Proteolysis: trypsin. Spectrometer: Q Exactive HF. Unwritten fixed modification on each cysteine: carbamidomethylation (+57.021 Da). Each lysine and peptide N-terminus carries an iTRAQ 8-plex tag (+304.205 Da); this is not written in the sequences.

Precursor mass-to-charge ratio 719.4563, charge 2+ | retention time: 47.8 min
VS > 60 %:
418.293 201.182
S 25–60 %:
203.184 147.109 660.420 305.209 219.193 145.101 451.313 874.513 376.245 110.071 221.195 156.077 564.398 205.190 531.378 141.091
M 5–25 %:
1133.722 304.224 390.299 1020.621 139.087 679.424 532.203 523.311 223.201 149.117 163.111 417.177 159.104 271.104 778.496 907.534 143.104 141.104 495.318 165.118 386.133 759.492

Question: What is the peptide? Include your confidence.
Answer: ILEVDLK
Probability correct: 99%
Competing matches: none

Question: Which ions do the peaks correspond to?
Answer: 305.209: whole tag, 390.299: a_1, 418.293: b_1, 451.313: y_1, 531.378: b_2, 564.398: y_2, 660.420: b_3, 679.424: y_3, 759.492: b_4, 778.496: y_4, 874.513: b_5, 907.534: y_5, 1020.621: y_6

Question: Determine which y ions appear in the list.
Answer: y1, y2, y3, y4, y5 and y6.

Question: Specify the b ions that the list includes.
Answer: b1, b2, b3, b4 and b5.